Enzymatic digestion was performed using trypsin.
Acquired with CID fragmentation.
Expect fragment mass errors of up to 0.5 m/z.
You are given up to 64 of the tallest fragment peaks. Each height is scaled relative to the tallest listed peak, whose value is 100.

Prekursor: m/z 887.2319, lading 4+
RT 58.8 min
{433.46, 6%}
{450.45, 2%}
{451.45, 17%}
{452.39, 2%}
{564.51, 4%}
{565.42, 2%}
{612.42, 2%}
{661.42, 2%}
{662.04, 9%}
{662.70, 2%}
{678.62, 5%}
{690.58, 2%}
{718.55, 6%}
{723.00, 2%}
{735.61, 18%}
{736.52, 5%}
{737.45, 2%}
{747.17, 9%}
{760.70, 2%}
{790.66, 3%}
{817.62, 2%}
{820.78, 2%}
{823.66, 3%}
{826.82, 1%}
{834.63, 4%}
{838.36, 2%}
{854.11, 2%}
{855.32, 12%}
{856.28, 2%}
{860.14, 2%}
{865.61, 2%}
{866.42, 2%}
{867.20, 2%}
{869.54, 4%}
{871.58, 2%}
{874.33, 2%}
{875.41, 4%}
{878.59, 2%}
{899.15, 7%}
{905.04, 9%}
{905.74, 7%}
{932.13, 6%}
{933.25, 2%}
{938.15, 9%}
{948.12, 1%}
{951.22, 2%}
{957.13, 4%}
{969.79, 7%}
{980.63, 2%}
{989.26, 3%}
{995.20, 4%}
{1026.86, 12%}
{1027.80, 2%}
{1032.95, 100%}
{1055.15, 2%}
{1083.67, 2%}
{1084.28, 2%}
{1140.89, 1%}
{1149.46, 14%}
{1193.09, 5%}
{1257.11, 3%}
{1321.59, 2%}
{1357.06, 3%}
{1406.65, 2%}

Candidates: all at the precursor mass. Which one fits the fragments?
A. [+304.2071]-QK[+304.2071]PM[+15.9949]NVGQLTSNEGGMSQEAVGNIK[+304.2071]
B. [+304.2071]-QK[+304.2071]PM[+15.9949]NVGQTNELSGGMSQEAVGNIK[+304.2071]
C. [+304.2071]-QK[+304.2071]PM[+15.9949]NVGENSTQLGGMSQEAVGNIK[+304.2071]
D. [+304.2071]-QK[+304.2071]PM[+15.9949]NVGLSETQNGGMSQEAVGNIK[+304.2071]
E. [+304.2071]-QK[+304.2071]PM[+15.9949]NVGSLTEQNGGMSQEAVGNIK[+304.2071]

(D)
Matches among the b and y ions: 23 for A, 22 for B, 23 for C, 26 for D and 24 for E.

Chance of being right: 99%
Peak assignments:
mz,ion
451.45,y(1)
452.39,y(1) iso1
564.51,y(2)
662.04,b(6)^2
678.62,y(3)
718.55,y(4)-NH3
735.61,y(4)
736.52,y(4) iso1
747.17,b(8)^2
790.66,b(9)^2
834.63,y(5)
855.32,b(10)^2
860.14,y(14)-H2O^2
905.74,y(6)
969.79,b(12)^2
1026.86,b(13)^2
1032.95,y(24)-H2O^3 or b(24)^3
1055.15,b(14)^2
1083.67,b(15)^2
1149.46,b(16)^2